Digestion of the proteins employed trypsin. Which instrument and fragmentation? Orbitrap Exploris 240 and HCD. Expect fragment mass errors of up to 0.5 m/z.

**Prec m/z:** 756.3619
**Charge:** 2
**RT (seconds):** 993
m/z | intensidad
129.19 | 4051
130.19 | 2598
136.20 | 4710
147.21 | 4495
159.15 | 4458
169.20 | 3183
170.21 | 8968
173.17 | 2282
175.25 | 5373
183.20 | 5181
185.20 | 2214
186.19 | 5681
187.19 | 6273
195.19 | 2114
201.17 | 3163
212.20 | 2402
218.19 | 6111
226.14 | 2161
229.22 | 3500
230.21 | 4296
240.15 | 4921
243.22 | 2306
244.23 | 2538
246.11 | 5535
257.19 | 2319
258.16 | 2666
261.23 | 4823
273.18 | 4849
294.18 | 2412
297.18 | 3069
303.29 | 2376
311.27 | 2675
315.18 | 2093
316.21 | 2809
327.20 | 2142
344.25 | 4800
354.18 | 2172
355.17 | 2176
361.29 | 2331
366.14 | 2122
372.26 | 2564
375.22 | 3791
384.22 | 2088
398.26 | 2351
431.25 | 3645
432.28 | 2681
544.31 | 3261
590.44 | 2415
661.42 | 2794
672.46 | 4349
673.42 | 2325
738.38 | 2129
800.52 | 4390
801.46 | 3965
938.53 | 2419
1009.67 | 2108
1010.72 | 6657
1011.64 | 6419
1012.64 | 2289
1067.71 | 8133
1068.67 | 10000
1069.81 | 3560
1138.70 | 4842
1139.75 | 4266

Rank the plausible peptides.
NMEQANYATQTLK
P(correct): 0.99

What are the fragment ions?
129.19  y1-18
136.20  imm(Y)
147.21  y1
218.19  a2
243.22  y2-17
246.11  b2
361.29  y3
375.22  b3
590.44  y5
661.42  y6
938.53  y8
1009.67  y9